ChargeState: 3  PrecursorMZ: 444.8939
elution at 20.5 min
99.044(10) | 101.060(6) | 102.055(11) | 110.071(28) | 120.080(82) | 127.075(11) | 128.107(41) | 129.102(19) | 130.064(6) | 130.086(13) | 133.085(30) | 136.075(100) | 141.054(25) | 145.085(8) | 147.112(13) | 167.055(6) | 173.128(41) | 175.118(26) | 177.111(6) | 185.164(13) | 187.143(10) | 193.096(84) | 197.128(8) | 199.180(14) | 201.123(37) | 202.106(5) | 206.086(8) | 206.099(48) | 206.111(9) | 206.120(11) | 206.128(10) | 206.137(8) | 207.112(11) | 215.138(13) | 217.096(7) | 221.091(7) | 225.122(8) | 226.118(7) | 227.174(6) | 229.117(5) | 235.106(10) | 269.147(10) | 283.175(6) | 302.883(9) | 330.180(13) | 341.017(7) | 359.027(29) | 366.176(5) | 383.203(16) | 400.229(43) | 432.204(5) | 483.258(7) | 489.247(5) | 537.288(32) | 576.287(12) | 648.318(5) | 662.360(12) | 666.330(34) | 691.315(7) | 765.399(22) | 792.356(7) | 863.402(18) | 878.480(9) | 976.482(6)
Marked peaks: 175.118 [y1], 400.229 [y3], 537.288 [y4], 269.147 [y4(2+)], 666.330 [y5], 765.399 [y6], 383.203 [y6(2+)], 878.480 [y7], 483.258 [y8(2+)], 221.091 [b2], 648.318 [y5-H2O], 193.096 [a2], 173.128 [SL-CO internal], 201.123 [SL internal], 207.112 [FS-CO internal], 217.096 [FS-H2O internal], 226.118 [PQ internal], 229.117 [VE internal], 235.106 [FS internal], 366.176 [VEH internal], 102.055 [immonium E], 110.071 [immonium H], 120.080 [immonium F], 136.075 [immonium Y]
Ranking: {"GYFSLVEHPQR": "99%"}
Mods: none
Calculated mass: 1331.6622 Da
Error: -1.8 ppm
Matched intensity: 56%
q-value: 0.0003
Residues whose order the peaks leave open: G1-Y2, P9-Q10

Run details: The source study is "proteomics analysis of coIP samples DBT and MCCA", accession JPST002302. This sample is of Mus musculus origin. Recorded for this sample: genotype: wild type; treatment: anti-MCCA antibody pull-down. Protein digestion was performed with trypsin. Measured on Q Exactive (HCD).